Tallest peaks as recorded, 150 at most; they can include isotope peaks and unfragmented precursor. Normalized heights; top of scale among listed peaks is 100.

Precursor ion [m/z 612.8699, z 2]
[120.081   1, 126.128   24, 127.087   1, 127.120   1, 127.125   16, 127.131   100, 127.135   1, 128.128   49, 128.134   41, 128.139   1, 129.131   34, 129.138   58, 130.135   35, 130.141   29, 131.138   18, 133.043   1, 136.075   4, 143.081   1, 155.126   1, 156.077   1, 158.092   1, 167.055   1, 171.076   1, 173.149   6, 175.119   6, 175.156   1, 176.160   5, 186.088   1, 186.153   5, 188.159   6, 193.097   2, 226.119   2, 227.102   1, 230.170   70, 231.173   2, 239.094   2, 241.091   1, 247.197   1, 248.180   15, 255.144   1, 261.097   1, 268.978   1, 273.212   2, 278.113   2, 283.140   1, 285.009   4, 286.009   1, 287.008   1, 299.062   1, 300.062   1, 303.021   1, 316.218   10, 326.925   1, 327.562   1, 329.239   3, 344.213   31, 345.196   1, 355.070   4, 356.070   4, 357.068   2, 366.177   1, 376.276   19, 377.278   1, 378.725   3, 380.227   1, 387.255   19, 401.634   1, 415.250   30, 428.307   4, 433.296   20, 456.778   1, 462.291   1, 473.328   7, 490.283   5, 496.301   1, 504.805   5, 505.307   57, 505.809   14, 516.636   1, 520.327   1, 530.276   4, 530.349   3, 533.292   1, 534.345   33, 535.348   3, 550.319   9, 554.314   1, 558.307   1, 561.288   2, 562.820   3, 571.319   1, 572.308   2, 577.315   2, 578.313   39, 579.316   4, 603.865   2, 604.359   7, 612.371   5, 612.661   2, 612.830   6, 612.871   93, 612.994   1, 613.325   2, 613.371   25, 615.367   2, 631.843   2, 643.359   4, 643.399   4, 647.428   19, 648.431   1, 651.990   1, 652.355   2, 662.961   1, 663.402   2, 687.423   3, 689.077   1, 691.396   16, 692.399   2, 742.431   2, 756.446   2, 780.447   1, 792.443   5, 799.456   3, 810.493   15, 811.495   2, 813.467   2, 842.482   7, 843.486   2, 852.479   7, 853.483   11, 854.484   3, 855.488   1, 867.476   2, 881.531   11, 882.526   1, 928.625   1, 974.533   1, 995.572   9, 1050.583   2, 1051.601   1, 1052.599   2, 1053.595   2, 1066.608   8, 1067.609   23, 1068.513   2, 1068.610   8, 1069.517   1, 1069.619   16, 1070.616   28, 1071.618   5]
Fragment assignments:
376.28,y1
433.30,y2
534.35,y3
647.43,y4
810.49,y5
881.53,y6
344.21,b1
415.25,b2
578.31,b3
691.40,b4
792.44,b5
561.29,b3-NH3
316.22,a1
387.26,a2
550.32,a3
663.40,a4
603.87,precursor-H2O++
604.36,precursor-NH3++
612.87,precursor++
136.08,Imm-Y
230.17,cleaved tag
126.13,reporter
127.12,reporter
127.13,reporter
127.13,reporter
127.14,reporter
128.13,reporter
128.13,reporter
128.14,reporter
129.13,reporter
129.14,reporter
130.14,reporter
130.14,reporter
131.14,reporter
231.17,cleaved tag M+1
377.28,y1 M+1
535.35,y3 M+1
579.32,b3 M+1
613.37,precursor++ M+1
648.43,y4 M+1
692.40,b4 M+1
811.50,y5 M+1
Interpretation: [TMT6plex]-NAYITGK[TMT6plex]
Probability correct: 0.99
Modified residues: a TMT 6/10/11-plex tag on the N-terminus and a TMT 6/10/11-plex tag on K7; Formula: C50[13C]8H95N11[15N]2O15; Monoisotopic mass: 1223.7280 Da; Mass error: -2.2 ppm; Intensity explained: 69%; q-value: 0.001; Source protein: Polyprenal reductase (SRD5A3, Q9H8P0); Protein's organism: Homo sapiens; Measured neutral mass: 1223.725 Da; Stretches of unproven order: none

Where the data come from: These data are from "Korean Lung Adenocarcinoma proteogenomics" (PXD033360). The sample is from Homo sapiens. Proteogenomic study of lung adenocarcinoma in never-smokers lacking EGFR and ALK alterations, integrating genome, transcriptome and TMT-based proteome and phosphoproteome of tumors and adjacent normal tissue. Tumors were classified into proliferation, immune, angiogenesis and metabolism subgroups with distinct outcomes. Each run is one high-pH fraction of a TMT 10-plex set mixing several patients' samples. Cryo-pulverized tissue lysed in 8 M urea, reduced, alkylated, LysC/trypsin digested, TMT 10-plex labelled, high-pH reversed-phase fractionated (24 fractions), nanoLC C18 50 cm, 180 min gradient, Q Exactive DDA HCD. Recorded for this sample: material: lung tissue; clinical group: never-smoker lung adenocarcinoma without EGFR or ALK alteration; extract: tryptic peptides, high-pH reversed-phase fraction, global proteome; fraction: 11. Digestion protease: trypsin. Mass spectrometer: Q Exactive. Fragmentation method: HCD.